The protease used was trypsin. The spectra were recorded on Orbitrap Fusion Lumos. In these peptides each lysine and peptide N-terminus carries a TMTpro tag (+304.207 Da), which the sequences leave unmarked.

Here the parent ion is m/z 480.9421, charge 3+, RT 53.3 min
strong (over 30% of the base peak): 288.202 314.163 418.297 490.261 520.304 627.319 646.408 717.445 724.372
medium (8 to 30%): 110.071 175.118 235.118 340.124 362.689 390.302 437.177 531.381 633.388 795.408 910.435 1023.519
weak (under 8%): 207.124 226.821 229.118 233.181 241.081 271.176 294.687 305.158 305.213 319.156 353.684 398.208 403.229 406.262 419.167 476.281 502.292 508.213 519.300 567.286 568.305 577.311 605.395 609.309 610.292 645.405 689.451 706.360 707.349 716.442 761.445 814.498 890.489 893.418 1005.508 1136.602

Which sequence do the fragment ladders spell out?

The precursor ion (m/z 480.9421, charge 3+) has a neutral mass of 1439.804 Da.

Start at 19.018 (water plus a proton) and follow the y series from the C-terminus:
y1 175.118: +156.100 = R
y2 288.202: +113.084 = L/I
y3 403.229: +115.027 = D
y4 490.261: +87.032 = S
y5 627.319: +137.058 = H
y6 724.372: +97.053 = P
y7 795.408: +71.036 = A
y8 910.435: +115.027 = D
y9 1023.519: +113.084 = L/I
From the final y ion to the whole peptide (MH+): 417.29 = L/I with the terminal +304.21

Take a proton (1.007) as the start and read the b series from the N-terminus:
b1 418.297: +417.290 = L/I with the terminal +304.21
b2 531.381: +113.084 = L/I
b3 646.408: +115.027 = D
b4 717.445: +71.037 = A
b5 814.498: +97.053 = P

The spectrum matches ILDAPHSDLR, whose calculated mass is 1439.806 Da. The steps do not tell L from I, so the letters chosen there are not shown by the ladders.

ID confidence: very high, 99%
Peak labels: 288.202 = y2; 646.408 = b3; 418.297 = b1; 717.445 = b4; 627.319 = y5; 724.372 = y6; 314.163 = y5(2+); 490.261 = y4; 362.689 = y6(2+); 795.408 = y7; 1023.519 = y9; 531.381 = b2; 235.118 = internal PH; 910.435 = y8; 390.302 = a1; 175.118 = y1; 437.177 = internal PHSD; 110.071 = Imm-H; 340.124 = internal HSD; 577.311 = b8(2+); 305.213 = intact tag; 305.158 = y5-H2O(2+); 353.684 = y6-H2O(2+); 689.451 = a4; 271.176 = y2-NH3; 403.229 = y3; 207.124 = internal PH-CO; 398.208 = y7(2+); 229.118 = internal LD; 609.309 = y5-H2O; 476.281 = b6(2+); 610.292 = y5-NH3; 568.305 = b8-H2O(2+); 707.349 = y6-NH3; 706.360 = y6-H2O; 1005.508 = y9-H2O; 814.498 = b5